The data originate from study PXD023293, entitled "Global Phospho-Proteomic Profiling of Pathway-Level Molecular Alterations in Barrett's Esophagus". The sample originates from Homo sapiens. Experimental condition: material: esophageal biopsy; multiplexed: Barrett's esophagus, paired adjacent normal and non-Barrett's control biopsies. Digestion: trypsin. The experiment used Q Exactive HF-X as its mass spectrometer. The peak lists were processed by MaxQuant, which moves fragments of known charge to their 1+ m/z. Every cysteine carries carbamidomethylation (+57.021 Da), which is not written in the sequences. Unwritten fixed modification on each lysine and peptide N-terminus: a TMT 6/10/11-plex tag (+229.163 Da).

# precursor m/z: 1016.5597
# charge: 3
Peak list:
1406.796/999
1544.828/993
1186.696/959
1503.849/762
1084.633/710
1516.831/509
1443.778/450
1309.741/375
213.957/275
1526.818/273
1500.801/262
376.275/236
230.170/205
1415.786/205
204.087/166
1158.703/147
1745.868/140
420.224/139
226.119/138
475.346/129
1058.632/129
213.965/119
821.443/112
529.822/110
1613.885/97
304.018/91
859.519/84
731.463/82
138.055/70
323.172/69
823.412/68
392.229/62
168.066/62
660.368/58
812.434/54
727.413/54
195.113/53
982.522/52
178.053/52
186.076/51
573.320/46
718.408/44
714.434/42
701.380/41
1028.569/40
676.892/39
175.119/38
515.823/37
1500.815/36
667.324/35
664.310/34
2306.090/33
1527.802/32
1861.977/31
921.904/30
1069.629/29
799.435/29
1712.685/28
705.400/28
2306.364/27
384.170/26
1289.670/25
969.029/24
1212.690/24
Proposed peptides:
1. SQQQKQPCTPPPQPQQQQVK, 99%
Modifications: only the fixed ones; Precursor mass error: -0.6 ppm; Matched intensity: 79%; From protein: Cornifin-A (SPRR1A, P35321); Protein's organism: Homo sapiens; Measured neutral mass: 3046.657 Da; Peptide ends: one end was not made by the enzyme; Order taken from the database: S1-Q3, P7-C8, P14-Q15
Labelled peaks: y10 = 1406.796; b9 = 1544.828; b6 = 1186.696; y11 = 1503.849; y7 = 1084.633; a9 = 1516.831; b8 = 1443.778; y9 = 1309.741; b9-H2O = 1526.818; y1 = 376.275; whole tag = 230.170; a8 = 1415.786; a6 = 1158.703; int. PPPQ = 420.224; int. QP = 226.119; y2 = 475.346; b5 = 1058.632; b10²⁺ = 821.443; b5²⁺ = 529.822; y5 = 859.519; y4 = 731.463; int. PPQ = 323.172; b10-H2O²⁺ = 812.434; int. PP = 195.113; b13²⁺ = 982.522; b3 = 573.320; y4-NH3 = 714.434; b4 = 701.380; b9-NH3 = 1527.802; y14 = 1861.977; y8 = 1212.690